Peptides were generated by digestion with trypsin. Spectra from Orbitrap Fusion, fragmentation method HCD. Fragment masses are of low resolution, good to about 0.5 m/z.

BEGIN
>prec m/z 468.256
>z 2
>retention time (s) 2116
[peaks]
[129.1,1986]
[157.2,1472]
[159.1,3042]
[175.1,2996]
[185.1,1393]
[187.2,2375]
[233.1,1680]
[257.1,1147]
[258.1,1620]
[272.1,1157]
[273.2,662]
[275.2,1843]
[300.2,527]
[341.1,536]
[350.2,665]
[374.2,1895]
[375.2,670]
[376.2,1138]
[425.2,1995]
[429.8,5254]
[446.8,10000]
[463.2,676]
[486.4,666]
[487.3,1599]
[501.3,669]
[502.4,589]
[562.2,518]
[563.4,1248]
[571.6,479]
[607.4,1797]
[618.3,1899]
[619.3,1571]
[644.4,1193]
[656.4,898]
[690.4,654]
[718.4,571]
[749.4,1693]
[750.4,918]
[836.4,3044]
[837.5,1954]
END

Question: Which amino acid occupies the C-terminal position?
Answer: Lysine (K).

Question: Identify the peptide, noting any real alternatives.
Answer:
  VSMMLVQK	0.99

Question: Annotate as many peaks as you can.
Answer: 836.4 [y7], 159.1 [a2], 187.2 [b2], 129.1 [y1-H2O], 837.5 [y7 13C], 618.3 [y5], 374.2 [y3], 275.2 [y2], 749.4 [y6], 258.1 [y2-NH3], 487.3 [y4], 257.1 [y2-H2O], 750.4 [y6 13C], 300.2 [b3-H2O], 562.2 [b5]

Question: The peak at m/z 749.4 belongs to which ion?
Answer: The peak at m/z 749.4 belongs to y6, i.e. the last 6 residues (MMLVQK), charge 1+.

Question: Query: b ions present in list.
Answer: b2 and b5.

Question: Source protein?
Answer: tRNA (32-2'-O)-methyltransferase regulator THADA (THADA, Q6YHU6), residues 200 to 207.